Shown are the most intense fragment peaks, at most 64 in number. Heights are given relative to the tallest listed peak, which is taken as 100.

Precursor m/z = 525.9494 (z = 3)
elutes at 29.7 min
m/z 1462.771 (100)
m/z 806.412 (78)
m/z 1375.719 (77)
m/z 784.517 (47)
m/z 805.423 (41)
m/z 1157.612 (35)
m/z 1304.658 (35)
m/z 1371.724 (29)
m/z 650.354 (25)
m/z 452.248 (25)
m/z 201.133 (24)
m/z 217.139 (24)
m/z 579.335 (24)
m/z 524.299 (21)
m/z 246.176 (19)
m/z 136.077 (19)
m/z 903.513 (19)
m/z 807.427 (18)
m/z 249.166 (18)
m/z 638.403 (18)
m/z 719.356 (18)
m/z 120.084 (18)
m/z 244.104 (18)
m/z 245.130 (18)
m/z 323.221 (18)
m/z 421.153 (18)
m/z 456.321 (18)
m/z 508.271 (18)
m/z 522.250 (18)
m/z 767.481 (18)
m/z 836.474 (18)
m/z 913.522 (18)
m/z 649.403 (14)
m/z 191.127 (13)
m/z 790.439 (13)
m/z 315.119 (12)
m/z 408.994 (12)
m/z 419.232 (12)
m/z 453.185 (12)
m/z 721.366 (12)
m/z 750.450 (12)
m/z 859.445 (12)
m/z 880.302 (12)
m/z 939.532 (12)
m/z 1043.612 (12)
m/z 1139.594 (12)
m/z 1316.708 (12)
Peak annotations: immonium F = 120.084 | y2 = 246.176 | b4 = 419.232 | y4 = 456.321 | y6-NH3 = 638.403 | y7-NH3 = 767.481 | y7 = 784.517 | y8 = 913.522 | y10-H2O = 1139.594 | y10 = 1157.612 | y11 = 1304.658 | y12 = 1375.719 | y13 = 1462.771
Assignment: ISAFDEEEAKPIVK, 99%
PTMs: none; Chemical formula: C71H114N16O24; Theoretical neutral mass: 1574.8192 Da; Precursor mass error: +4.6 ppm; Intensity explained: 39%; Bonds covered: 8 of 13; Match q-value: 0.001; Measured neutral mass: 1574.826 Da

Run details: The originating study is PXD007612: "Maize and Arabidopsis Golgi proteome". The study covers Arabidopsis thaliana and Zea mays. The digest was prepared with trypsin. Instrument | TripleTOF 5600.